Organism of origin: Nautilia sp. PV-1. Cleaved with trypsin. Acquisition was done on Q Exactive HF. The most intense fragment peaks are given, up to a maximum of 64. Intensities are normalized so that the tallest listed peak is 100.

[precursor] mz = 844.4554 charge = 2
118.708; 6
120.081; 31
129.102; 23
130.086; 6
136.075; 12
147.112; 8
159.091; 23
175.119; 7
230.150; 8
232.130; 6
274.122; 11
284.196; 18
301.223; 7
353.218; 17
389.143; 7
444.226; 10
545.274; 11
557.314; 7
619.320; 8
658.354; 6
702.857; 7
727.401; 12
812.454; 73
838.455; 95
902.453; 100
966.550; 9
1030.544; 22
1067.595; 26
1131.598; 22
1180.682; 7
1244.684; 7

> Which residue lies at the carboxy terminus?
Arginine, written R.

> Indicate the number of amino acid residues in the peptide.
Residues: 14.

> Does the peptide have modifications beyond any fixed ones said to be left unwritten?
Affirmative: carbamidomethylation on C4 and oxidation on M12.

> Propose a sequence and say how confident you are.
GLLC(cam)ITKPWPSM(ox)IR
Match probability: 99%

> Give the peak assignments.
159.091  imm(W)
175.119  y1+
284.196  b3+
444.226  b4+
557.314  b5+
619.320  y5+
658.354  b6+
702.857  y11++
812.454  precursor-CH4SO++
838.455  y7-CH4SO+
902.453  y7+
966.550  y8-CH4SO+
1030.544  y8+
1067.595  y9-CH4SO+
1131.598  y9+
1180.682  y10-CH4SO+
1244.684  y10+

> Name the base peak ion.
The peak at m/z 902.453 is y7+: the last 7 residues (PWPSMIR), charge 1+.

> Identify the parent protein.
Acetyl-coenzyme A synthetase (acsA, B9L9V3, Nautilia profundicola), residues 457 to 470.

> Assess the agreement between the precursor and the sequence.
m/z (calc) = 844.4548; error = +0.8 ppm.

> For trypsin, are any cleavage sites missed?
It has none.